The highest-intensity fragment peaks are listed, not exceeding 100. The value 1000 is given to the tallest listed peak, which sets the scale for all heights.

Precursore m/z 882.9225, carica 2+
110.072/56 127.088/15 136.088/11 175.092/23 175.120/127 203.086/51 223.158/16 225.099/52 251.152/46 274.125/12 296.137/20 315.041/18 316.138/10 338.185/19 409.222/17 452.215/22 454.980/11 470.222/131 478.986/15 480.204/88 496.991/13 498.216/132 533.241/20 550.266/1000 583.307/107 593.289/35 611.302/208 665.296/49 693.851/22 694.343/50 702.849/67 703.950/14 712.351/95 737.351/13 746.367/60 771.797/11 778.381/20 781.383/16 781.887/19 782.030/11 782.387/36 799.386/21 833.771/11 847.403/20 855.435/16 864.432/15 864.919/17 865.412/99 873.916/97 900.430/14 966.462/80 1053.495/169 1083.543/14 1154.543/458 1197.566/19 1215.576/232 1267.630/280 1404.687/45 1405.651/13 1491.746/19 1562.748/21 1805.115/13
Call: AMASHLTSTSLDPYDR 99%
Chemical formula: C74H117N21O27S
Share of listed intensity explained: 93%
Cleavages seen: 13 of 15
Protein: RNA-binding protein 4 (RBM4, Q9BWF3)
Protein's organism: Homo sapiens
Observed mass: 1763.830 Da
Order not fixed by the main ion series: P13-D15
Peaks accounted for:
- y1, 175.120
- y4, 550.266
- y5, 665.296
- y6, 778.381
- y7, 865.412
- y8, 966.462
- y9, 1053.495
- y10, 1154.543
- y11, 1267.630
- y12, 1404.687
- y12++, 702.849
- y13++, 746.367
- y14, 1562.748
- y14++, 781.887
- y15++, 847.403
- b2, 203.086
- b3, 274.125
- b5, 498.216
- b6, 611.302
- b7, 712.351
- b8, 799.386
- b9, 900.430
- b12, 1215.576
- y4-NH3, 533.241
- y13-H2O++, 737.351
- b5-H2O, 480.204
- b6-H2O, 593.289
- b7-H2O, 694.343
- b12-H2O, 1197.566
- a2, 175.092
- a5, 470.222
- a6, 583.307
- p-H2O++, 873.916
- internal-HL-CO, 223.158
- internal-SH, 225.099
- internal-HL, 251.152
- internal-ASH, 296.137
- internal-SHL, 338.185
- internal-ASHL, 409.222
- imm(H), 110.072
- y14++ iso1, 782.387

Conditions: Source species: Homo sapiens. Fragmentation used: HCD.